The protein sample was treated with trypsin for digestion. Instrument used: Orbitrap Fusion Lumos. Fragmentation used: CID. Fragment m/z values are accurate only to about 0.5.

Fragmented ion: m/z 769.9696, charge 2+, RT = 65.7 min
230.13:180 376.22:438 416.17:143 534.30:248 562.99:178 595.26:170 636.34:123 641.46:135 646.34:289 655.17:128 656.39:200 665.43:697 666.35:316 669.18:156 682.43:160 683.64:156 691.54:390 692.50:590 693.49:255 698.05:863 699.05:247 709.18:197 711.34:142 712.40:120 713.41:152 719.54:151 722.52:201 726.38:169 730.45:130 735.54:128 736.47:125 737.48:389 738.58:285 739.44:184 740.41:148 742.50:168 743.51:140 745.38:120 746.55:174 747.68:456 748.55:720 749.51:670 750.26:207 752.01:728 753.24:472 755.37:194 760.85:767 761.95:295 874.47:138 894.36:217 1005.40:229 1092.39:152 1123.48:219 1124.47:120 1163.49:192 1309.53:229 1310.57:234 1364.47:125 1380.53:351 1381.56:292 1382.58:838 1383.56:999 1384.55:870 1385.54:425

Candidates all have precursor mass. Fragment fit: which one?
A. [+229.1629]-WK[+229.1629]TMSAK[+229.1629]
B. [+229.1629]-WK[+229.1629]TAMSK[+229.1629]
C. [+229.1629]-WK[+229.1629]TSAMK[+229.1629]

Option A, [+229.1629]-WK[+229.1629]TMSAK[+229.1629].

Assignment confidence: 0.85
Interpreted peaks: y1 (376.22), y3 (534.30), y4 (665.43), y6 (1123.48), b1 (416.17), b3 (874.47), b4 (1005.40), b6 (1163.49), b2-H2O (755.37), a2 (745.38), p-H2O²⁺ (760.85), y4 13C (666.35), y6 13C (1124.47)